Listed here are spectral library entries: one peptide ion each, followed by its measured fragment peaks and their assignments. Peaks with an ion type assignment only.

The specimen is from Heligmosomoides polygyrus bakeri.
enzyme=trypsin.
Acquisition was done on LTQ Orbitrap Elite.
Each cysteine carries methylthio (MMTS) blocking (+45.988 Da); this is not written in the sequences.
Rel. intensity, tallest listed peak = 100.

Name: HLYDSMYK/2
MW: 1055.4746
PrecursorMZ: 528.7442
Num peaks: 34
104.052 10 M immonium
110.070 100 H immonium
130.085 24 y(1)-17
136.075 61 Y immonium
147.112 49 y(1)
219.080 2 internal SM
223.155 93 a(2)
251.150 90 b(2)
277.154 2 internal LY
279.098 2 internal YD
292.164 6 y(2)-18
310.176 54 y(2)
334.106 3 internal DSM
348.119 3 internal YDS-18
366.129 10 internal YDS
392.181 2 internal LYD
396.204 8 b(3)-18
414.214 8 b(3)
441.217 7 y(3)
497.170 6 internal YDSM
519.739 8 precursor-18^2
588.278 2 a(5)
598.263 12 b(5)-18
616.273 30 b(5)
643.277 11 y(5)
719.318 9 a(6)
729.302 24 b(6)-18
747.313 32 b(6)
788.329 3 y(6)-18
806.339 84 y(6)
882.382 9 a(7)
892.366 2 b(7)-18
910.376 12 b(7)
919.422 55 y(7)
Probability: 99%

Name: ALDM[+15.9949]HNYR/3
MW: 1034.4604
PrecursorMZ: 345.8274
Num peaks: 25
110.070 10 H immonium
157.133 64 a(2)
175.118 10 y(1)
185.128 10 b(2)
201.123 4 internal LD-28
229.118 6 internal LD
263.069 4 internal DM[+15.9949]
295.145 51 y(4)^2
336.664 32 y(5)-64^2
338.183 11 y(2)
360.153 2 y(5)-17^2
368.663 36 y(5)^2
394.178 84 y(6)-64^2
417.169 10 y(6)-18^2
426.177 100 y(6)^2
435.201 3 y(3)-17
450.720 37 y(7)-64^2
452.225 36 y(3)
473.712 4 y(7)-18^2
482.719 45 y(7)^2
589.285 50 y(4)
672.321 7 y(5)-64
736.319 4 y(5)
787.348 7 y(6)-64
851.354 9 y(6)
Probability: 90%
Runners-up: AIDM[+15.9949]HNYR, probability 10%